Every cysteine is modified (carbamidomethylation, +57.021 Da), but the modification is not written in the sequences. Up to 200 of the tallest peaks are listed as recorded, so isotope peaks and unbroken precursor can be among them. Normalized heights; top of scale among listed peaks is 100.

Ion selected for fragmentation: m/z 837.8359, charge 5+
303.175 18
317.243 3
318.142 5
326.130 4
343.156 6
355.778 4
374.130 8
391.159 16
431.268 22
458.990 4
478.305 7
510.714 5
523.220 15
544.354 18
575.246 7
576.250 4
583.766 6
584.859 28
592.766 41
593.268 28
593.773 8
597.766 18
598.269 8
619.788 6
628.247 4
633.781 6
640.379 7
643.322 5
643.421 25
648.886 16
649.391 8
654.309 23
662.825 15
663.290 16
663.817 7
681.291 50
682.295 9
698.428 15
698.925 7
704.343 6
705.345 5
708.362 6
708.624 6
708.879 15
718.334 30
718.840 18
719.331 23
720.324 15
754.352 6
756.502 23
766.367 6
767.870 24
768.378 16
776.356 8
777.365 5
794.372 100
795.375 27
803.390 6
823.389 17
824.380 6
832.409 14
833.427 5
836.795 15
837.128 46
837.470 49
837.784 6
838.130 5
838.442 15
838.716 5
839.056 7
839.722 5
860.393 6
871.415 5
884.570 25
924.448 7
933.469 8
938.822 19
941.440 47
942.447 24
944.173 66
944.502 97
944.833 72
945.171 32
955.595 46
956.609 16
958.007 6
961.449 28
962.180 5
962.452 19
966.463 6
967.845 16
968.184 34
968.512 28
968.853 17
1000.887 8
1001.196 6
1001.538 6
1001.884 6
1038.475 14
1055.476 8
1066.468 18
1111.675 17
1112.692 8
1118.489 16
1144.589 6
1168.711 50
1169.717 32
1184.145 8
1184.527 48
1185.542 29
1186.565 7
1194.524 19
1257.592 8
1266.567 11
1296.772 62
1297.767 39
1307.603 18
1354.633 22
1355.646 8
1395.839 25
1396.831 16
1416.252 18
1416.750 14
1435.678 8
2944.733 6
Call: AHGQESAIFNEVAPGYFSRDGWQLQVQGGVAQLVIKGAR with an M+1 precursor
Estimated probability: 70%
Alternatives: AHGQESAIFNEVAPGYFSRDGWQ[Deamidated]LQVQGGVAQLVIKGAR 10%; AHGQESAIFNEVAPGYFSRDGWQLQ[Deamidated]VQGGVAQLVIKGAR 5%
Source protein: Secreted and transmembrane protein 1 (SECTM1, Q8WVN6); Position in protein: 70-108; Organism: Homo sapiens
Ions assigned (first sequence):
mz,ion
303.18,y3
318.14,int(PGY)
343.16,int(NEV)
391.16,int(FNE)
431.27,y4
478.31,y9²⁺
523.22,b5
544.35,y5
583.77,b11-H2O²⁺
584.86,y12²⁺
592.77,b11²⁺
593.27,b11²⁺ M+1
593.77,b11²⁺ M+2
633.78,b12-NH3²⁺
640.38,y13-NH3²⁺
643.42,y6
648.89,y13²⁺
649.39,y13²⁺ M+1
663.29,b7-H2O
681.29,b7
682.30,b7 M+1
698.43,y14²⁺
698.93,y14²⁺ M+1
756.50,y7
776.36,b8-H2O
777.37,b8-H2O M+1
794.37,b8
795.38,b8 M+1
884.57,y8
941.44,b9
942.45,b9 M+1
944.17,y26³⁺
944.50,y26³⁺ M+1
944.83,y26³⁺ M+2
945.17,y26³⁺ M+3
955.60,y9
967.85,y27³⁺
968.18,y27³⁺ M+1
968.51,y27³⁺ M+2
968.85,y27³⁺ M+3
1000.89,y28³⁺
1038.48,b10-NH3
1055.48,b10
1111.68,y11
1168.71,y12
1169.72,y12 M+1
1184.53,b11
1266.57,b12-NH3
1296.77,y13
1297.77,y13 M+1
1354.63,b13
1355.65,b13 M+1
1395.84,y14
1396.83,y14 M+1
1435.68,b26-H2O²⁺

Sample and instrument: Origin (species): Homo sapiens. Recorded for this sample: material: urine; method: MStern blot, Q Exactive, 75 min gradient, DDA. Protease: trypsin. These are HCD spectra.